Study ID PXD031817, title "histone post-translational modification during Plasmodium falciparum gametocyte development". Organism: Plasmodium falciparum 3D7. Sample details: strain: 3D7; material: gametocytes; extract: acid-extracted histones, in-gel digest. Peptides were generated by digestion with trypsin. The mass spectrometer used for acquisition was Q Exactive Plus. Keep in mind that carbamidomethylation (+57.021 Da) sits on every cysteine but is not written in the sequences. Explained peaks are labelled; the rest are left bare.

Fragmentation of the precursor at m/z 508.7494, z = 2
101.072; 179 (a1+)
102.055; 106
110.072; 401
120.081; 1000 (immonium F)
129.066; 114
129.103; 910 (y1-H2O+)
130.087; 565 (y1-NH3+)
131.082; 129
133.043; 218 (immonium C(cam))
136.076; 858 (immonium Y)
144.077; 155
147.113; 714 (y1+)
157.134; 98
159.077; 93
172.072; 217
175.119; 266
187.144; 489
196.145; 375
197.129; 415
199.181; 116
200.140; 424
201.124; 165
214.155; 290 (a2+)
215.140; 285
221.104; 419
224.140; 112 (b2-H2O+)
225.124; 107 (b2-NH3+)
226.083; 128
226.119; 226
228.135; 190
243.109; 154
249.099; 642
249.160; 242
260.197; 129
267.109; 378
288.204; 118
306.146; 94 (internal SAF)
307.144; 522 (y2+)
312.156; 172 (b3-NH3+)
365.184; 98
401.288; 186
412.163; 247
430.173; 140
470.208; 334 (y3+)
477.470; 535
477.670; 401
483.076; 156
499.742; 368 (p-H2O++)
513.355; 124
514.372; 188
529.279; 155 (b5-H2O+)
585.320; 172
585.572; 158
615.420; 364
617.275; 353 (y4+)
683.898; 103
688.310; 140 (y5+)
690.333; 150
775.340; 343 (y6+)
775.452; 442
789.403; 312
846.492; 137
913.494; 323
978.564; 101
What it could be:
- QLSAFYCK - 99%
Share of listed intensity explained: 41%
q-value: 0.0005
Organism: Plasmodium falciparum
Stretches of unproven order: Q1-L2